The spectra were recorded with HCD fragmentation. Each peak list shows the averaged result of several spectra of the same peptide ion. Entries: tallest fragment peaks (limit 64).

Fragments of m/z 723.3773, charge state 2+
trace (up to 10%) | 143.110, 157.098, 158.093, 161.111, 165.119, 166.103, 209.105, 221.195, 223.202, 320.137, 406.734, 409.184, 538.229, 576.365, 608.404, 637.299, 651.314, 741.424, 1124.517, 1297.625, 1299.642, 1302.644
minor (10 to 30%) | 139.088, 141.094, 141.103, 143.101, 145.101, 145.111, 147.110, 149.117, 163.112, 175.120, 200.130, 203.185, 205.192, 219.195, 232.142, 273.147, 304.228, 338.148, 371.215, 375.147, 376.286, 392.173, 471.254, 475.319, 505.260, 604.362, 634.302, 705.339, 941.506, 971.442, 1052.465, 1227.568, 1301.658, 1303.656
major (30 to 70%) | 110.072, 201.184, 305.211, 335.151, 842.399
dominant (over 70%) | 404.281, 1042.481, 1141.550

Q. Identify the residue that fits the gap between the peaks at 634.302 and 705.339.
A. Gap: 71.037 | Match: alanine (A) | Residue mass: 71.037

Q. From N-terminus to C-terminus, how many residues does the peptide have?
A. 10 residues in total.

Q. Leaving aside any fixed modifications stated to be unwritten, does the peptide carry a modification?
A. Yes (an iTRAQ 8-plex tag on the N-terminus and carbamidomethylation on C8).

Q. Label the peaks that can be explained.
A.
- 175.120: y1 +R
- 232.142: y2 +G
- 392.173: y3 +C(cam)
- 505.260: y4 +I
- 634.302: y5 +E
- 705.339: y6 +A
- 842.399: y7 +H
- 971.442: y8 +E
- 1042.481: y9 +A
- 404.281: b1 +(itraq8)-V
- 475.319: b2 +A
- 604.362: b3 +E
- 741.424: b4 +H
- 406.734: b5^2+ +A
- 941.506: b6 +E
- 471.254: b6^2+
- 158.093: y1-NH3
- 375.147: y3-NH3
- 376.286: a1
- 576.365: a3
- 209.105: HA internal
- 320.137: AEH-H2O internal
- 338.148: AEH internal
- 409.184: AEHA internal
- 110.072: imm(H)
- 305.211: cleaved tag

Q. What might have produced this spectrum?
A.
  (itraq8)-VAEHAEIC(cam)GR (99%)

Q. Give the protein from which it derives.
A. Isoleucine--tRNA ligase (ileS, P00956), residues 914 to 923.

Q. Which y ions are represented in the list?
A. y1, y2, y3, y4, y5, y6, y7, y8 and y9.

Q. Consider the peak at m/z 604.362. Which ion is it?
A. It is b3 at m/z 604.362: the first 3 residues (VAE), charge 1+.